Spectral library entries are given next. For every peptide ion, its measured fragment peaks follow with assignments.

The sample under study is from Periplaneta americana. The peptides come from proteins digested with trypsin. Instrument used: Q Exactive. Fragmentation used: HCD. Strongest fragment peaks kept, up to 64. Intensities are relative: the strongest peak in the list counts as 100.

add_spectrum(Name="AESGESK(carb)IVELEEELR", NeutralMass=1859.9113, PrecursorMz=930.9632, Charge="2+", ms2=[
    (101.051,3),
    (101.939,4),
    (112.947,6),
    (125.513,5),
    (127.085,3),
    (145.061,3,"internal SG"),
    (173.092,7,"a2"),
    (175.119,10,"y1"),
    (187.072,3,"internal GE"),
    (201.087,15,"b2"),
    (256.093,3,"internal ESG-H2O"),
    (259.139,2,"internal SK(carb)"),
    (274.104,12,"internal ESG"),
    (288.120,5,"b3"),
    (288.203,13,"y2"),
    (327.130,4,"b4-H2O"),
    (345.141,5,"b4"),
    (361.136,4,"internal SGES"),
    (372.225,3,"internal SK(carb)I"),
    (385.136,3),
    (417.246,8,"y3"),
    (446.189,4,"a5"),
    (456.174,5,"b5-H2O"),
    (474.184,9,"b5"),
    (497.199,5),
    (515.211,5),
    (543.205,4,"b6-H2O"),
    (546.289,16,"y4"),
    (561.215,5,"b6"),
    (578.244,3),
    (610.289,3),
    (628.294,4),
    (671.299,3),
    (675.331,28,"y5"),
    (689.311,4),
    (697.277,7),
    (714.306,4,"b7-H2O"),
    (715.290,7,"b7-NH3"),
    (732.314,3,"b7"),
    (784.384,3),
    (788.415,34,"y6"),
    (800.402,3),
    (802.393,7),
    (809.420,11),
    (810.360,3),
    (828.375,5,"b8-NH3"),
    (845.397,4,"b8"),
    (891.449,4),
    (899.448,7,"y7-H2O"),
    (900.453,11),
    (909.460,52),
    (917.458,64,"y7"),
    (1016.527,100,"y8"),
    (1129.611,73,"y9"),
    (1257.707,8),
    (1283.683,10,"y10-NH3"),
    (1300.713,7,"y10"),
    (1344.735,13),
    (1370.718,14,"y11-NH3"),
    (1387.742,13,"y11"),
    (1530.788,2),
    (1556.776,2,"y13-NH3"),
    (1617.830,2),
    (1643.820,3,"y14-NH3")
])
Posterior probability: 0.90